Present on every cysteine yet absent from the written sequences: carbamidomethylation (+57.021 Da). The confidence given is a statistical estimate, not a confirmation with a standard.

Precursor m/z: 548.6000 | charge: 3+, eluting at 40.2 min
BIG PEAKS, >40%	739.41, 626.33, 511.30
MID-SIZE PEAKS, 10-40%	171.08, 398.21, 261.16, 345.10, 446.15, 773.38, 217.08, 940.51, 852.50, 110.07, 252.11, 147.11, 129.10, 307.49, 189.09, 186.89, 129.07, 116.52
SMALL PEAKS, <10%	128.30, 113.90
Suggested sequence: TDNDMQSILDLHNK
Probability: 90%
PTMs: none
Elemental formula: C67H110N20O26S
Intensity explained: 76%
From protein: Cysteine-rich secretory protein LCCL domain-containing 1 (CRISPLD1, Q9H336)
Taxon: Homo sapiens
Measured neutral mass: 1642.778 Da
Residues the ladder does not order: T1-D2, N3-D4, M5-S7
Fragment matches:
* 110.07 = Imm-H
* 129.10 = y(1)-H2O
* 147.11 = y(1)
* 189.09 = a(2)
* 217.08 = b(2)
* 252.11 = internal HN
* 261.16 = y(2)
* 345.10 = internal DND
* 398.21 = y(3)
* 446.15 = b(4)
* 511.30 = y(4)
* 626.33 = y(5)
* 739.41 = y(6)
* 852.50 = y(7)

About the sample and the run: The sample was obtained from Homo sapiens. MS2 fragmentation method: HCD.